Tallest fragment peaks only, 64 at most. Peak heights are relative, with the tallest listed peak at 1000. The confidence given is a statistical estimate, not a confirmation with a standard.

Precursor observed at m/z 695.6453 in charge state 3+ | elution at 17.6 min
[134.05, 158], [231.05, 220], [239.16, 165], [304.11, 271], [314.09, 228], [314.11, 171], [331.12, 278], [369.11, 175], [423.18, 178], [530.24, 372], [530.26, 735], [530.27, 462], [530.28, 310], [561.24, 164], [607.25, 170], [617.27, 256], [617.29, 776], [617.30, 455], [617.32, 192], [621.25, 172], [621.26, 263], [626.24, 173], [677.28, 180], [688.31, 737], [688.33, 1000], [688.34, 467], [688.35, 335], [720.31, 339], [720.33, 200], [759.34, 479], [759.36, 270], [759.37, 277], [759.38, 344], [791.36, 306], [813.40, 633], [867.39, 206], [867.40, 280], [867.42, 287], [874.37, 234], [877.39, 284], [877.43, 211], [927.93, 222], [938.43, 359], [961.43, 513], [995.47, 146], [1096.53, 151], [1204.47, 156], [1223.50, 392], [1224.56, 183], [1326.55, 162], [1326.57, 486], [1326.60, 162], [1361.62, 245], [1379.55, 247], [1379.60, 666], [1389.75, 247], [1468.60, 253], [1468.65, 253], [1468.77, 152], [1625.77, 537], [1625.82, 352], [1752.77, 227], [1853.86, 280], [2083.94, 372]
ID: DDTQFVRFDSDAASPREE 99%
Chemical formula: C87H129N25O35 | Share of listed intensity explained: 45% | Taxon: Homo sapiens | Precursor neutral mass: 2083.914 Da
Fragment ions: b2 (231.05), a3 (304.11), b3-H2O (314.09), b7-NH3^2 (423.18), y4 (530.26), b5 (607.25), y5 (617.29), b6-H2O (688.31), y6 (688.33), y7 (759.37), y14^2 (813.40), y8 (874.37), y15^2 (877.39), y16^2 (927.93), y9 (961.43), y11 (1223.50), b11 (1326.57), y12-H2O (1361.62), y12 (1379.60), b13 (1468.65), y14 (1625.77)

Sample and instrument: Biological source: Homo sapiens. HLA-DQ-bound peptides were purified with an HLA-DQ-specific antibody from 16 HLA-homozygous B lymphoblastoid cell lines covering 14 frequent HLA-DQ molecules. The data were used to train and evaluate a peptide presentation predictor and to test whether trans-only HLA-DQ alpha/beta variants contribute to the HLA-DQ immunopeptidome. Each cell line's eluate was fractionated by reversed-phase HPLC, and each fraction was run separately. Sample details: run type: fraction series; strain: IHW09023; material: HLA-homozygous B lymphoblastoid cells; medium: RPMI with 15% fetal bovine serum and sodium pyruvate; extract: HLA-DQ-bound peptides (SPVL3 antibody affinity eluate); fraction: RP-HPLC fraction 19. Digestion enzyme: none used. Instrument | TripleTOF 5600.